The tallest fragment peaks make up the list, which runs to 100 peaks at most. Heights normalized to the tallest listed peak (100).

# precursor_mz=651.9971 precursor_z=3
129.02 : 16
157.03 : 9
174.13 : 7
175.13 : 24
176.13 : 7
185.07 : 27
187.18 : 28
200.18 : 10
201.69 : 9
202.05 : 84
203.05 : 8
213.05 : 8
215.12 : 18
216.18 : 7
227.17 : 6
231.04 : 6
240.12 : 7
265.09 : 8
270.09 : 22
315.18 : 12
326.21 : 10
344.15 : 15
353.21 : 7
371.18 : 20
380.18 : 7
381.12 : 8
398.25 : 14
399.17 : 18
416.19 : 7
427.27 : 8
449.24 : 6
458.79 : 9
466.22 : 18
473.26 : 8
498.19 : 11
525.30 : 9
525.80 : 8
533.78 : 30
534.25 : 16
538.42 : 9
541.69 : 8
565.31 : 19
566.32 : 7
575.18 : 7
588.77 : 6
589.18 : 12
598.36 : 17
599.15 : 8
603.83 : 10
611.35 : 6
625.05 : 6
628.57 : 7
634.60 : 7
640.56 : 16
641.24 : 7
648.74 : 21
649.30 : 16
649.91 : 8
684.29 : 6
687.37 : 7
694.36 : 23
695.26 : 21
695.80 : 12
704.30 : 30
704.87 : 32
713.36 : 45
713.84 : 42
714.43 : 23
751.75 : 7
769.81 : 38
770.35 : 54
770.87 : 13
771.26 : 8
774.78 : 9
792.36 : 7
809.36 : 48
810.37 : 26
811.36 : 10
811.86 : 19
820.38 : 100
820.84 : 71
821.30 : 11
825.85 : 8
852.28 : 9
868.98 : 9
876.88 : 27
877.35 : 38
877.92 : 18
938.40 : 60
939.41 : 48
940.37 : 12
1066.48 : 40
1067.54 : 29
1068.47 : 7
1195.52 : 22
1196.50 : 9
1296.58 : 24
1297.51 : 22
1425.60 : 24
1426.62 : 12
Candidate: SNLTIETEKEDEVYKR (confident, 99%)
Elemental formula: C83H136N22O32 | Monoisotopic mass: 1952.9691 Da | Precursor error: +0.2 ppm | Share of listed intensity explained: 52% | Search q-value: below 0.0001 | Measured neutral mass: 1952.969 Da | Residues the ladder does not order: S1-N2, Y14-K15
Fragment matches: y1 175.13 | y3 466.22 | y4 565.31 | y5 694.36 | y6 809.36 | y7 938.40 | y8 1066.48 | y8^2 533.78 | y9 1195.52 | y9^2 598.36 | y10 1296.58 | y10^2 648.74 | y11 1425.60 | y11^2 713.36 | y12^2 770.35 | y13^2 820.38 | y14^2 877.35 | b2 202.05 | b3 315.18 | b4 416.19 | b7^2 380.18 | b12^2 695.80 | y1-H2O 157.03 | y3-NH3 449.24 | y6-NH3 792.36 | y11-H2O^2 704.30 | b2-NH3 185.07 | b4-H2O 398.25 | b6-NH3 641.24 | a2 174.13 | b4-NH3 or y9^3 399.17 | y4 iso1 566.32 | y6 iso1 810.37 | y8 iso1 1067.54 | y9 iso1 1196.50 | y10 iso1 1297.51 | y11 iso1 1426.62

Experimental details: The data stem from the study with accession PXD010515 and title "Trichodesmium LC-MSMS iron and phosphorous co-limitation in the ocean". The sample comes from Trichodesmium erythraeum IMS101. Conditions of this sample: strain: IMS101. Cleavage enzyme: trypsin. The mass spectrometer was Orbitrap Fusion. Fragment m/z values are accurate only to about 0.5.